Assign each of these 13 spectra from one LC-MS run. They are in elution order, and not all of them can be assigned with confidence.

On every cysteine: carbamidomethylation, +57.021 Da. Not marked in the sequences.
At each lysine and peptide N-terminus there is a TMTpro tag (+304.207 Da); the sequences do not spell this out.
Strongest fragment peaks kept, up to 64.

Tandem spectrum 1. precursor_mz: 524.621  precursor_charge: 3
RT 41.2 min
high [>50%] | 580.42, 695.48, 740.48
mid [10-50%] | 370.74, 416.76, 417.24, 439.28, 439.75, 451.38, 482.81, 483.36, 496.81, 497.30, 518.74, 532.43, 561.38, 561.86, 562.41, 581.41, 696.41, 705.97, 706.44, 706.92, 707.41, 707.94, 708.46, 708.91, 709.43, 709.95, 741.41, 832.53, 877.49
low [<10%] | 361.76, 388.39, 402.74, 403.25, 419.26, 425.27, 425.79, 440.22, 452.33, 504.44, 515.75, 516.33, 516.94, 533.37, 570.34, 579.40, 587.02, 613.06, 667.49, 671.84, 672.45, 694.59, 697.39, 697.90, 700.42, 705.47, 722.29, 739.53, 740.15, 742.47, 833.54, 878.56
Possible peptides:
* NIYHCEK (prob. 99%)
Theoretical neutral mass: 1570.8423 Da
Matched intensity: 55%
Peaks accounted for:
y1	451.38
y2	580.42
y3	740.48
y3^2	370.74
y4	877.49
y4^2	439.28
b1	419.26
b2	532.43
b3	695.48
b4	832.53
b4^2	416.76
b5^2	496.81
b6^2	561.38
a2	504.44
a3	667.49
precursor-H2O^3	518.74
y1 iso1	452.33
b2 iso1	533.37
y2 iso1	581.41
b3 iso1	696.41
y3 iso1	741.41
b4 iso1	833.54
y4 iso1	878.56

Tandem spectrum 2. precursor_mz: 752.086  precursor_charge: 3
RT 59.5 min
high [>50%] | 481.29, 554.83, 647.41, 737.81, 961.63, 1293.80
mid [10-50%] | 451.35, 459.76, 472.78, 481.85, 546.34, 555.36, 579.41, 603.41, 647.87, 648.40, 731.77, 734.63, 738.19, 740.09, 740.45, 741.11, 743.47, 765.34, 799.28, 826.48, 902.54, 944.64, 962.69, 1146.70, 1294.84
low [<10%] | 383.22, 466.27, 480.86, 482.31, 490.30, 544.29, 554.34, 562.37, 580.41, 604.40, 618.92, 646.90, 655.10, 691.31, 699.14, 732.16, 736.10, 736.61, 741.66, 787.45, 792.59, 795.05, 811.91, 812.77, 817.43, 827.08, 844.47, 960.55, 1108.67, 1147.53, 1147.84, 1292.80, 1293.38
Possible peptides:
* GQLPSGSSQFPQ(+0.98)RQK (prob. 45%)
* GQLPSGSSQFPQR(+0.98)QK (prob. 35%)
* GQLPSGSSQFPQRQ(+0.98)K (prob. 20%)
These differ only in where the modification sits.
Peaks accounted for, taking the likeliest candidate:
y1	451.35
y2	579.41
y5	961.63
y5^2	481.29
y6	1108.67
y6^2	554.83
y7^2	618.92
y10^2	734.63
b2	490.30
b3	603.41
b5	787.45
b6	844.47
b7^2	466.27
b9	1146.70
b10	1293.80
b10^2	647.41
b14^2	902.54
y2-NH3	562.37
y5-NH3	944.64
y12-H2O^2	817.43
y12^2 or b6-H2O	826.48
y2 iso1	580.41
b3 iso1	604.40
y5 iso1	962.69
b9 iso1	1147.53
b10 iso1	1294.84

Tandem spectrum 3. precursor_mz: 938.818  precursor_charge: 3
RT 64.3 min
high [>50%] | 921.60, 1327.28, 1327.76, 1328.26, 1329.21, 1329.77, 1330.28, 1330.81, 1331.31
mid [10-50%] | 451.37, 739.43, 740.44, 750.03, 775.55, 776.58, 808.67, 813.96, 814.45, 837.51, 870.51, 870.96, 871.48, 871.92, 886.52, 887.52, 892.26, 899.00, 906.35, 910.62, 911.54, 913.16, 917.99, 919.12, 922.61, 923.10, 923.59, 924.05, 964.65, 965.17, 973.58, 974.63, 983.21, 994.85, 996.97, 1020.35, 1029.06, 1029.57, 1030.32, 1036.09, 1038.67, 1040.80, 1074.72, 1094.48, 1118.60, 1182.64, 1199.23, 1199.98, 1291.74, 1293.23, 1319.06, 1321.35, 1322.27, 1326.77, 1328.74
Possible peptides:
* NNCEKN(+0.98)EELTSFCQK (prob. 40%)
* N(+0.98)NCEKNEELTSFCQK (prob. 20%)
* NN(+0.98)CEKNEELTSFCQK (prob. 20%)
These differ only in where the modification sits.
Protein match: Beta-defensin (LOC106999672, F6QUH0)
Peaks accounted for, taking the likeliest candidate:
y1	451.37
y3	739.43
y4	886.52
y5	973.58
y6	1074.72
y11^2	996.97
b7^2	750.03
b8^2	814.45
b9^2	870.96
b10^2	921.60
b11^2	965.17
b12^2	1038.67
b13^2	1118.60
b14^2	1182.64
b12-H2O^2	1029.57
y5 iso1	974.63

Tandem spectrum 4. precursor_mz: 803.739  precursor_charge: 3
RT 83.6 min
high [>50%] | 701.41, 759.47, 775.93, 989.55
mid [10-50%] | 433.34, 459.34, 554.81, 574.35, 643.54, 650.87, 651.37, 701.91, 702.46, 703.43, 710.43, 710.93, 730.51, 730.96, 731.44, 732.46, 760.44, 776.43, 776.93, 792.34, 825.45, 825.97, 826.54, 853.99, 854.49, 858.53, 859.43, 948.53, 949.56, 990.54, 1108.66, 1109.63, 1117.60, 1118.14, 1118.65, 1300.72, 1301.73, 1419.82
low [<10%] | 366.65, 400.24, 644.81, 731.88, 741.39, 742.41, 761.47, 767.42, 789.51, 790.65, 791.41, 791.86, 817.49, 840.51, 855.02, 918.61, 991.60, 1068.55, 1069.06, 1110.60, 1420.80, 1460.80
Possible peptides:
* QPLSSMCPTIMVGQDGQVR isolated at M+1 (prob. 90%)
Theoretical neutral mass: 2407.1983 Da
Matched intensity: 70%
Peaks accounted for:
y4	459.34
y5	574.35
y6	702.46
y7	759.47
y8	858.53
y9	989.55
y12	1300.72
y12^2	650.87
y13	1460.80
y13^2	730.96
b1	433.34
b3	643.54
b4	730.51
b5	817.49
b6	948.53
b7^2	554.81
b10	1419.82
b10^2	710.43
b11^2	775.93
b12^2	825.45
b13^2	853.99
b18^2	1117.60
y7-H2O	741.39
y7-NH3	742.41
y8-H2O	840.51
b9-H2O^2	644.81
b10-H2O^2	701.41
a5	789.51
b7 or b18-H2O^2	1108.66
y6 iso1	703.43
y7 iso1	760.44
y8 iso1	859.43
b6 iso1	949.56
y9 iso1	990.54
y12 iso1	1301.73
b10 iso1	1420.80

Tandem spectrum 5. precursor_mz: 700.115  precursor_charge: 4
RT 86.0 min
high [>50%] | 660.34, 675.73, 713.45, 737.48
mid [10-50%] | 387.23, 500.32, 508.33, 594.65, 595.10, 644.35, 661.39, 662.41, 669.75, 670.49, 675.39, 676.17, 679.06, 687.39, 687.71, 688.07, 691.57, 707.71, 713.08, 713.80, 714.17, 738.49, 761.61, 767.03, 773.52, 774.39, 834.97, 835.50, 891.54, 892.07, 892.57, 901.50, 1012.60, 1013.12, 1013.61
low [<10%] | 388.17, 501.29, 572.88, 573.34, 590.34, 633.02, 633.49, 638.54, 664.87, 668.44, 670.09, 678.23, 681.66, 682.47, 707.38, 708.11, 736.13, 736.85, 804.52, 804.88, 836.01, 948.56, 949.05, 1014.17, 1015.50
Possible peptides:
* LDGFPPGRPSPENLNQICLPDR isolated at M+1 (prob. 85%)
Theoretical neutral mass: 2795.4349 Da
Matched intensity: 42%
Protein match: Extracellular matrix protein 1 (ECM1, A0A5K1UPK1)
Peaks accounted for:
y3	387.23
y4	500.32
y5	660.34
y6	773.52
y7	901.50
y8	1015.50
y8^2	508.33
b3	590.34
b4	737.48
b8^2	572.88
b10^2	664.87
b11^2	713.45
b13^2	834.97
b14^2	891.54
b15^2	948.56
b16^2	1012.60
y3 iso1	388.17
y4 iso1	501.29
y5 iso1	661.39
b4 iso1	738.49

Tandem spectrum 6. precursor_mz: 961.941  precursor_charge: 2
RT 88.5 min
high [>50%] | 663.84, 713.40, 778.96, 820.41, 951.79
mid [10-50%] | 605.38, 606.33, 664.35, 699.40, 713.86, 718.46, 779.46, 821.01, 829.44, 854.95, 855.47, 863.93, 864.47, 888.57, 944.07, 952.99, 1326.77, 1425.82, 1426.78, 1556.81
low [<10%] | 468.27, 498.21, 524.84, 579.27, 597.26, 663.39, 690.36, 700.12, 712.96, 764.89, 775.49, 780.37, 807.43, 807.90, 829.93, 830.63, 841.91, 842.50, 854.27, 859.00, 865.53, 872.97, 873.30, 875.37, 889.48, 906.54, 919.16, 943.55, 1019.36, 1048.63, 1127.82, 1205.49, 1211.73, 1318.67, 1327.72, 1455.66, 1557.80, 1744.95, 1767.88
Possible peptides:
* YHLGLCYDVMTSC (prob. 99%)
Theoretical neutral mass: 1921.8697 Da
Matched intensity: 52%
Peaks accounted for:
y4	498.21
y5	597.26
y7	875.37
y10	1205.49
y11	1318.67
y12	1455.66
b1	468.27
b2	605.38
b3	718.46
b4	775.49
b5	888.57
b6	1048.63
b6^2	524.84
b7	1211.73
b8	1326.77
b8^2	663.84
b9	1425.82
b9^2	713.40
b10	1556.81
b10^2	778.96
b11^2	829.44
b12	1744.95
b12^2	872.97
y5-H2O	579.27
a3	690.36
b5 iso1	889.48
b8 iso1	1327.72
b9 iso1	1426.78
b10 iso1	1557.80

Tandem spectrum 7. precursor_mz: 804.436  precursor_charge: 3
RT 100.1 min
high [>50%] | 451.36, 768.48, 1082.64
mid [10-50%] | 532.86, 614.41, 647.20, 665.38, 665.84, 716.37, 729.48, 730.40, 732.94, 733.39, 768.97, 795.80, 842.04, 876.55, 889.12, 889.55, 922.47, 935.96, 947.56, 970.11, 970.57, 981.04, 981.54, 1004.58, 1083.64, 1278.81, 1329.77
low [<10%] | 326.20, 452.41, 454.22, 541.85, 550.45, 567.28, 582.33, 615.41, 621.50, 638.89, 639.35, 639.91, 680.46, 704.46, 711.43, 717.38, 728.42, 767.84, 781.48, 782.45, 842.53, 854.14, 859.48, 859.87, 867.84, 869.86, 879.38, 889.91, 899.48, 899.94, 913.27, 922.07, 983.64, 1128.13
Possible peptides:
* VYLTSDVPVEGAFN(+0.98)YK (prob. 98%)
Theoretical neutral mass: 2410.2917 Da
Matched intensity: 62%
Peaks accounted for:
y1	451.36
y2	614.41
y3	729.48
y4	876.55
y5	947.56
y6	1004.58
y9	1329.77
y9^2	665.38
b3	680.46
b4	781.48
b6	983.64
b7	1082.64
b9	1278.81
b9^2	639.91
b10^2	704.46
b11^2	732.94
b12^2	768.48
b13^2	842.04
b14^2	899.48
b15^2	981.04
y3-H2O	711.43
y4-NH3	859.48
b2 or y7^2	567.28
y1 iso1	452.41
y2 iso1	615.41
y3 iso1	730.40
b7 iso1	1083.64

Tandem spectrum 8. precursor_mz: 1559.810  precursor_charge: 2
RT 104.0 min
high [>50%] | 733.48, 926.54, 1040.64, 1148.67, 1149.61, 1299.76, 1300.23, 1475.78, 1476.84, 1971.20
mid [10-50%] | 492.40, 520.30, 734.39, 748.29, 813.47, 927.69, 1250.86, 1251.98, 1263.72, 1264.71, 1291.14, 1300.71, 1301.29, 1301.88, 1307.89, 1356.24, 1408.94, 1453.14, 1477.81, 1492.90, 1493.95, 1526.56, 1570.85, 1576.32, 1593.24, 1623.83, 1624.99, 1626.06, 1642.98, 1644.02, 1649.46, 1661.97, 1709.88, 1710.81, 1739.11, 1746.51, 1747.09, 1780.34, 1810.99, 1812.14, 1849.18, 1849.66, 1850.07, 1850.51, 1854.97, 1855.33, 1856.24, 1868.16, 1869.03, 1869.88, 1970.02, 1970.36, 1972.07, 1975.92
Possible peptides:
* SGAPPVINPLGTSFPDDTSVQPSFQVR isolated at M+1 (prob. 80%)
* SGAPPVINPLGTSFPDDTSVQ(+0.98)PSFQVR (prob. 5%)
The 1 Da shift has two readings: isotope or deamidation.
Peaks accounted for, taking the likeliest candidate:
y6	733.48
y10	1148.67
y11	1263.72
y13	1475.78
y15	1709.88
y16	1810.99
y24^2	1299.76
b3	520.30
b6	813.47
b7	926.54
b8	1040.64
b10	1250.86
b11	1307.89
b12	1408.94
b14	1642.98
b16	1854.97
b17	1970.02
a3	492.40
y6 iso1	734.39
b7 iso1	927.69
y10 iso1	1149.61
b10 iso1	1251.98
y11 iso1	1264.71
y13 iso1	1476.84
b14 iso1	1644.02
y15 iso1	1710.81
y16 iso1	1812.14

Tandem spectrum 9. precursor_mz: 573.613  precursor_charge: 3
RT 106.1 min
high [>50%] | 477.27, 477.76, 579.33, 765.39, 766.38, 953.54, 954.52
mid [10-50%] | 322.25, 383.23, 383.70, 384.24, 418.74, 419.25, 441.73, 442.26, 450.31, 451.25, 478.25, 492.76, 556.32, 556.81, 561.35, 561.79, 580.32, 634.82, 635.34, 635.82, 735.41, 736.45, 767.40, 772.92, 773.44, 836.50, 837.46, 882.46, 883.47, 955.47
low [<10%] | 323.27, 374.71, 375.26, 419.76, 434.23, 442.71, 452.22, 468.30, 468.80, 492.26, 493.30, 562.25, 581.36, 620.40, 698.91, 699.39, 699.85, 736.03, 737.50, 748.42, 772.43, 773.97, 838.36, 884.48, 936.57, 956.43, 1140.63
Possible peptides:
* EWDFAWEQFR isolated at M+1 (prob. 90%)
Theoretical neutral mass: 1716.8221 Da
Matched intensity: 44%
Protein match: Aminopeptidase (ANPEP, F6VKN1)
Peaks accounted for:
y2	322.25
y3	450.31
y4	579.33
y5	765.39
y5^2	383.23
y6	836.50
y6^2	418.74
y7^2	492.26
b1	434.23
b2	620.40
b3	735.41
b4	882.46
b5	953.54
b5^2	477.27
b7^2	634.82
b8^2	698.91
b9^2	772.43
y5-NH3	748.42
b5-H2O^2	468.30
y4-H2O or b6-H2O^2	561.35
y3 iso1	451.25

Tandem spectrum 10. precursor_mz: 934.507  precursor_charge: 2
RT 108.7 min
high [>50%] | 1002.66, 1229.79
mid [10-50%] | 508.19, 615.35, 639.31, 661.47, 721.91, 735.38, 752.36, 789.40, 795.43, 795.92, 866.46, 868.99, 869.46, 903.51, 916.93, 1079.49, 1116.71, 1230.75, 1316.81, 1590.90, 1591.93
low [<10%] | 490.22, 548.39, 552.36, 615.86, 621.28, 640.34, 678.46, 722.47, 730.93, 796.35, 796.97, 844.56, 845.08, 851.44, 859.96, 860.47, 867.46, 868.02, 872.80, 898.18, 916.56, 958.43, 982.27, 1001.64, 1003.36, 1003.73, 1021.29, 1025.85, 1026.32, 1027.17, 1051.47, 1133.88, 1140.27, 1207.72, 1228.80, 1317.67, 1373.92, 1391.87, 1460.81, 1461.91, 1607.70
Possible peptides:
* TAALQNVNISGSFEL (prob. 99%)
Theoretical neutral mass: 1867.0012 Da
Matched intensity: 56%
Peaks accounted for:
y5	552.36
y6	639.31
y7	752.36
y8	866.46
y10	1079.49
y11	1207.72
y13	1391.87
b3	548.39
b4	661.47
b5	789.40
b6	903.51
b7	1002.66
b8	1116.71
b9	1229.79
b10	1316.81
b11	1373.92
b12	1460.81
y6-H2O	621.28
b13-NH3	1590.90
y6 iso1	640.34
y8 iso1	867.46
b9 iso1	1230.75
b10 iso1	1317.67
b12 iso1	1461.91

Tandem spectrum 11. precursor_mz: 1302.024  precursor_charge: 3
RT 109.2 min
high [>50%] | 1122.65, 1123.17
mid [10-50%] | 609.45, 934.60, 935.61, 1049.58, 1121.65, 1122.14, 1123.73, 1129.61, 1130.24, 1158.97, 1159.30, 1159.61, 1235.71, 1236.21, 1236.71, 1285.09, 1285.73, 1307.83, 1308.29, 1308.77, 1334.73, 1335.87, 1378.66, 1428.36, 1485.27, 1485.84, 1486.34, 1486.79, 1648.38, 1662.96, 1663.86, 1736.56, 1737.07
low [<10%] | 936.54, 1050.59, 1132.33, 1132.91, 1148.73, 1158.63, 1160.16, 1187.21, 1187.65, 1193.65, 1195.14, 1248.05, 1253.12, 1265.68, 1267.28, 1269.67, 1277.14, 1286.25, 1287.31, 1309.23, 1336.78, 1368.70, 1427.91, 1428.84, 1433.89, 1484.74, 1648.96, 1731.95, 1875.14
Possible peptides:
* QPCPSQ(+0.98)YSSIKEEDLVVWVDPLDGTK (prob. 45%)
* Q(+0.98)PCPSQYSSIKEEDLVVWVDPLDGTK (prob. 25%)
* QPCPSQYSSIKEEDLVVWVDPLDGTK isolated at M+1 (prob. 5%)
Peaks accounted for, taking the likeliest candidate:
y3	609.45
y6	934.60
y7	1049.58
y8	1148.73
y9	1334.73
y10	1433.89
y25^2	1736.56
b14^2	1130.24
b16^2	1236.21
b17^2	1285.73
b18^2	1378.66
b19^2	1428.36
b20^2	1485.84
b23^2	1648.38
y6 iso1	935.61
y7 iso1	1050.59

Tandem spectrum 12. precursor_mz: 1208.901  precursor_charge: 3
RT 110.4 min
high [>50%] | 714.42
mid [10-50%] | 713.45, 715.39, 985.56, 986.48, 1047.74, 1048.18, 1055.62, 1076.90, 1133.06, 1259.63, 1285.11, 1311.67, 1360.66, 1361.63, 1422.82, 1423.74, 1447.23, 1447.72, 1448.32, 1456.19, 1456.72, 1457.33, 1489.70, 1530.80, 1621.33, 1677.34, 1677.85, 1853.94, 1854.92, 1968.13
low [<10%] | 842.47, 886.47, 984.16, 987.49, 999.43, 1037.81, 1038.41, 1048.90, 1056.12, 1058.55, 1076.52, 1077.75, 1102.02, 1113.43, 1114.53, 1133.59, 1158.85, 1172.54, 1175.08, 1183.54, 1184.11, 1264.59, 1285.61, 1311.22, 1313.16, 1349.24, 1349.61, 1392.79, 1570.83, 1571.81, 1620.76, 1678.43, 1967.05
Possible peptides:
* STCSGDSGGPLVCDGVLQGITSWGSQ(+0.98)PCALPR (prob. 85%)
Theoretical neutral mass: 3623.6979 Da
Matched intensity: 47%
Peaks accounted for:
y6	713.45
y7	842.47
y9	986.48
y10	1172.54
y11	1259.63
y12	1360.66
y14	1530.80
y16^2	886.47
y20^2	1102.02
y24^2	1285.11
b7	999.43
b9	1113.43
b12	1422.82
b17	1967.05
b17^2	984.16
b18^2	1048.18
b19^2	1076.90
b20^2	1133.06
b21^2	1183.54
b29^2	1620.76
b30^2	1677.34
b8-H2O	1038.41
b23-H2O^2	1311.22
b26-H2O^2	1447.72
b26^2 or y13-NH3	1456.72
b16 or y17-NH3	1853.94
y9 iso1	987.49
y12 iso1	1361.63
b12 iso1	1423.74

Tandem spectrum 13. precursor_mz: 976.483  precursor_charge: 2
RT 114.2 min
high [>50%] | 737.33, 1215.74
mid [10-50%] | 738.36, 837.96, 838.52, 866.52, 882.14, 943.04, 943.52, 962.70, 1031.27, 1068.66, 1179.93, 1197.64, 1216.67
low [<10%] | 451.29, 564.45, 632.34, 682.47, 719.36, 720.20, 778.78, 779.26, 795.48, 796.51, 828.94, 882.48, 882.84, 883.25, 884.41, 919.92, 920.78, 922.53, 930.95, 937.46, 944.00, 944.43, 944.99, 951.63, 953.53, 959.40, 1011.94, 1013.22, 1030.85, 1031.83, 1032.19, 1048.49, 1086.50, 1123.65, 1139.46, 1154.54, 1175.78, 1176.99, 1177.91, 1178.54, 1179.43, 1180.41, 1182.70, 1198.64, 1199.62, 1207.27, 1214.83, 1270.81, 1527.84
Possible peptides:
* TLYLADSFPTNFGDS (prob. 90%)
Theoretical neutral mass: 1950.9536 Da
Matched intensity: 48%
Peaks accounted for:
y7	737.33
y8	884.41
y10	1086.50
b3	682.47
b4	795.48
b5	866.52
b7	1068.66
b8	1215.74
b11	1527.84
y7-H2O	719.36
y11-H2O	1139.46
b8-H2O	1197.64
a5	838.52
y7 iso1	738.36
b8-H2O iso1	1198.64
b8 iso1	1216.67

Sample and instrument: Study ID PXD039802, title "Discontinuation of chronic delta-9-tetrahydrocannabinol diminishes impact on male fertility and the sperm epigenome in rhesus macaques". The sample originates from Macaca mulatta. Adult male rhesus macaques consumed daily THC edibles with stepwise dose increases, then stopped THC; each animal served as its own control. Seminal fluid was sampled before THC, at moderate and heavy THC doses, and after discontinuation, and compared by TMT quantitative proteomics. Sample conditions: run type: fraction series; material: seminal fluid; mixed conditions: pre-THC, moderate THC, heavy THC and post-discontinuation samples plus pooled reference. Proteins were subjected to digestion with trypsin. Tandem mass spectra were obtained on Orbitrap Fusion. Expect fragment mass errors of up to 0.5 m/z.